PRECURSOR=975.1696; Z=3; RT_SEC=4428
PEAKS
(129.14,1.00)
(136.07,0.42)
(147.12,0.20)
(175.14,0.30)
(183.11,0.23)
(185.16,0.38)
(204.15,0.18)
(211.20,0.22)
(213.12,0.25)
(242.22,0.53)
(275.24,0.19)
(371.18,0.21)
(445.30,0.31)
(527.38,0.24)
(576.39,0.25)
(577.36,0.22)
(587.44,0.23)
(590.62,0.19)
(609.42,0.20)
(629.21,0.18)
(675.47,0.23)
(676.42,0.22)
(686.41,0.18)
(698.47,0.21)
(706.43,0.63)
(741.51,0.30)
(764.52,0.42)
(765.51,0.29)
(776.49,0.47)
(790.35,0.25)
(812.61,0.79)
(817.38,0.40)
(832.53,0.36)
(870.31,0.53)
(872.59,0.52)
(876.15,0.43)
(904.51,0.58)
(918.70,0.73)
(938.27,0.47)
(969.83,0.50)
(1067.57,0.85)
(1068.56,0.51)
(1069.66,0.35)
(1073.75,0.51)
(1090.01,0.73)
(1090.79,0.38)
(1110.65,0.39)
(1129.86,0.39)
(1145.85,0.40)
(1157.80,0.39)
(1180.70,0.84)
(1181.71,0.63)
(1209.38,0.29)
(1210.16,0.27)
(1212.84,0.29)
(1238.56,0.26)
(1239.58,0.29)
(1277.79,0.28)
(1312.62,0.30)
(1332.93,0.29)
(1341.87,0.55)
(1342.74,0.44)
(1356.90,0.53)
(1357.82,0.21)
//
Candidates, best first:
1. LKEEDMALNTQQDNILYQTVMGLKK: 0.99
Modifications: none
Calculated monoisotopic mass: 2922.4831 Da
Precursor mass error: +1.3 ppm
Backbone bonds with an ion: 14 of 24
Protein: Serine/threonine-protein kinase RIO1 (Riok1, Q922Q2)
Protein positions: 449-473
Species: Mus musculus
Order not fixed by the main ion series: L1-K2, D5-M6, L8-I15, G22-L23
Ions assigned:
147.12,y1
275.24,y2
445.30,y4
576.39,y5
675.47,y6
776.49,y7
904.51,y8
1067.57,y9
1180.70,y10
1090.01,y19(2+)
1212.84,y21(2+)
1341.87,y23(2+)
242.22,b2
371.18,b3
817.38,b7
872.59,b15(2+)
129.14,y1-18
1332.93,y23-18(2+)
136.07,imm Y
1068.56,y9 iso1
1181.71,y10 iso1

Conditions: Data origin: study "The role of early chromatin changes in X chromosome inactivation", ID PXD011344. Organism of origin: Mus musculus. Conditions of this sample: strain: TX1072 female embryonic stem cell line or derived clone; material: embryonic stem cell nuclear extract; extract: anti-FLAG immunoprecipitation, on-bead digest. The protein sample was treated with trypsin for digestion. The measurements used Orbitrap Fusion as the mass spectrometer and HCD for fragmentation. Fragment masses are of low resolution, good to about 0.5 m/z.